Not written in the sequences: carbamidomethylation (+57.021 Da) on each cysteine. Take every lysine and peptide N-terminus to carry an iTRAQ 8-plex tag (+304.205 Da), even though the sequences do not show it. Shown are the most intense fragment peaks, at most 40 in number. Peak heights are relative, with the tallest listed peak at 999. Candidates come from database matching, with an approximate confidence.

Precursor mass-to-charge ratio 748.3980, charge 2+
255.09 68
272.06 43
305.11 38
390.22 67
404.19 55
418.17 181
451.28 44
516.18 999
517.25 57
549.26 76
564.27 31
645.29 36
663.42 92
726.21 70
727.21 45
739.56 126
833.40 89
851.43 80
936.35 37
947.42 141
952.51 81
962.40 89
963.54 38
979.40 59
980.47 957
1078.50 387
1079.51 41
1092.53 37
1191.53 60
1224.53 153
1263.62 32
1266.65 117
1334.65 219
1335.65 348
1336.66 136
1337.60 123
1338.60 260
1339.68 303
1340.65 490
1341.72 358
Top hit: LMNSTEPFPR [very strong]
Mods: only the fixed ones
Monoisotopic mass: 1494.7808 Da
Error: +0.5 ppm
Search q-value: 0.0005
From protein: Transaldolase (TAL1, P15019)
Peak annotations:
y4 516.18
b6 980.47
y9 1078.50
b1 418.17
b8 1224.53
y8 947.42
p-H2O²⁺ 739.56
b3 663.42
b6-H2O 962.40
y7 833.40
a6 952.51
b5 851.43
b2 549.26
y2-NH3 255.09
a1 390.22
y4 iso1 517.25
y2 272.06
y9 iso1 1079.51

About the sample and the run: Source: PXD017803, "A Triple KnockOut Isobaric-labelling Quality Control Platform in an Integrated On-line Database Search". Source organism: Saccharomyces cerevisiae. The study presents a quality control platform for isobaric-tag (TMTpro) quantification built on a Triple Knock-Out yeast digest standard, in which knockout channels reveal ratio compression from ion interference. Labelled standard digests are acquired with different acquisition methods to compare interference and instrument performance. Digestion protease: trypsin. The method of fragmentation was CID. MS2 resolution: low (0.5 m/z tolerance).